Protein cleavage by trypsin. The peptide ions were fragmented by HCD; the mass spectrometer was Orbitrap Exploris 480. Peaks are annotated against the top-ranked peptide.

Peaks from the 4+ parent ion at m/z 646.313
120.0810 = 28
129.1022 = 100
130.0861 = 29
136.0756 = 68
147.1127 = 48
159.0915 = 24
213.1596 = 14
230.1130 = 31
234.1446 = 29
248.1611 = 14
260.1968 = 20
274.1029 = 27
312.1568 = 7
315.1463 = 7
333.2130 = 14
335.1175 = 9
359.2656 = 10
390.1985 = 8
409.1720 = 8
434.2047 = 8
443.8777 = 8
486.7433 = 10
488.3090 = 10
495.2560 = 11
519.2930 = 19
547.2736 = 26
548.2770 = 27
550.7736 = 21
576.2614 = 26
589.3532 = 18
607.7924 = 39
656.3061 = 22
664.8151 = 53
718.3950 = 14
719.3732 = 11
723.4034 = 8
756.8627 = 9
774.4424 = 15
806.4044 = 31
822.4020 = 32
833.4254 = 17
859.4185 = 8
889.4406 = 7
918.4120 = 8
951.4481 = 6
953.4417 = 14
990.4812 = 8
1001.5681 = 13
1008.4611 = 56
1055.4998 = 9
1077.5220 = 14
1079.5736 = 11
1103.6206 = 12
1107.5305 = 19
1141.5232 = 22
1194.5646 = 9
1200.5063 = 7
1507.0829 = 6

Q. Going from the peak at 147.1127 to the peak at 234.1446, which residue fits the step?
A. The difference is 87.0319, which corresponds to serine (S), residue mass 87.0320.

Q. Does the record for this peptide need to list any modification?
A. Yes. What should be reported: oxidation on M15.

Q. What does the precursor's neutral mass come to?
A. 2581.223 Da, from (m/z − 1.00728) × 4.

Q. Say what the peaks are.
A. y1-H2O at 129.1022, b11++ at 664.8151, y1 at 147.1127, b10++ at 607.7924, y7 at 806.4044, y1-NH3 at 130.0861, y2 at 234.1446, immonium F at 120.0810, immonium W at 159.0915, b11-NH3++ at 656.3061, y10 at 1141.5232, b9++ at 550.7736, y4 at 519.2930, y10-CH4SO at 1077.5220, y8 at 953.4417, y3 at 333.2130, y6 at 719.3732, b8++ at 486.7433, y8-CH4SO at 889.4406

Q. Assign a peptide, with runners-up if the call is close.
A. IKETHFDTQNNISTM(+15.99)SAEWVSK [very strong, 99%]

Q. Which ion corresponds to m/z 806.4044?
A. m/z 806.4044 is labelled y7, which refers to the last 7 residues (SAEWVSK), charge 1+.

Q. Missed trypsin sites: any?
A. Number missed: 1, directly after K2.

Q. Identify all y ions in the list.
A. y1, y2, y3, y4, y6, y7, y8 and y10.

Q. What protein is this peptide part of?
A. ATP-dependent DNA/RNA helicase DHX36 (DHX36, Q9H2U1), residues 572 to 593.